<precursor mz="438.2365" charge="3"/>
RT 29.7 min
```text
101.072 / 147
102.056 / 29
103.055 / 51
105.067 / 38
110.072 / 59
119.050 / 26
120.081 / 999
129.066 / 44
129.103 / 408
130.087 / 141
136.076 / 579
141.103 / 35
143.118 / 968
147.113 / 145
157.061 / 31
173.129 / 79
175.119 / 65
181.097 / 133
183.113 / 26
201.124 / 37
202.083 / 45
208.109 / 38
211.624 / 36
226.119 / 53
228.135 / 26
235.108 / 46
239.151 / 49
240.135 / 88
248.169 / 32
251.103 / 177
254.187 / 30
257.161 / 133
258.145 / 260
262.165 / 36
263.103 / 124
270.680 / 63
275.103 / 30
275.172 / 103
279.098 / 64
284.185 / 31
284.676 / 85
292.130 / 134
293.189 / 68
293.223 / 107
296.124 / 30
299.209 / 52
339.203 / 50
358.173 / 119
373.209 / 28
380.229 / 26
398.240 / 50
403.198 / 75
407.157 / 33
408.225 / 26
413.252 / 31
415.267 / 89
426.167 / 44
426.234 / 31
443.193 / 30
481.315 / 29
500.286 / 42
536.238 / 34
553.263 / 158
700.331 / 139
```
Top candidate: [Carbamidomethyl]-LKNSLFDYQK (0.50); alternatively LK[Carbamidomethyl]NSLFDYQK (0.25)
Precursor neutral mass: 1311.688 Da
Annotation for the first candidate: y1 at 147.113 | y2 at 275.172 | y4 at 553.263 | y5 at 700.331 | b2 at 299.209 | b3 at 413.252 | b4 at 500.286 | y1-H2O at 129.103 | y1-NH3 at 130.087 | y2-H2O at 257.161 | y2-NH3 at 258.145 | y4-NH3 at 536.238 | b2-H2O²⁺ at 141.103 | a1 at 143.118 | internal-SL-CO at 173.129 | internal-SL-H2O at 183.113 | internal-SL at 201.124 | internal-NS at 202.083 | internal-FD-CO at 235.108 | internal-DY-CO at 251.103 | internal-FD at 263.103 | internal-DY at 279.098 | internal-YQ at 292.130 | internal-DYQ at 407.157 | internal-FDY at 426.167 | imm Q at 101.072 | imm F at 120.081 | imm Y at 136.076

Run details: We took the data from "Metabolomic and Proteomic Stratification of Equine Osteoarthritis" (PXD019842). The sample was taken from Equus caballus. Experimental condition: material: synovial fluid; extract: native (no depletion). Protein cleavage by trypsin. The peptides were measured on Q Exactive.